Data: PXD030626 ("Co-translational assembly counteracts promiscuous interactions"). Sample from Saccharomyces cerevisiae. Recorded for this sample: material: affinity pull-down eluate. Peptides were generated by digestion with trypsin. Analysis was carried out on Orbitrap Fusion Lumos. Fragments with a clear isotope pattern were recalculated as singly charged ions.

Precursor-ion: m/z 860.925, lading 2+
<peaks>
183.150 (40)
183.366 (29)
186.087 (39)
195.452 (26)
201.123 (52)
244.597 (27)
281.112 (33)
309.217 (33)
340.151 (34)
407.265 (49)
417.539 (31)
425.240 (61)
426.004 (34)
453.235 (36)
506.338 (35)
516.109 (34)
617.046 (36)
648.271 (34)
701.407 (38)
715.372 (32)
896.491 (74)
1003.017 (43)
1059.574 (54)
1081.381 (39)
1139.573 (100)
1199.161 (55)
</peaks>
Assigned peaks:
- 340.151: b3
- 407.265: y3
- 425.240: a4
- 453.235: b4
- 506.338: y4
- 896.491: y7
- 1139.573: y9
Candidates, best first: {"(pyro)-QIDLENEFENVFIK": "probable"}
Bond coverage: 6 of 13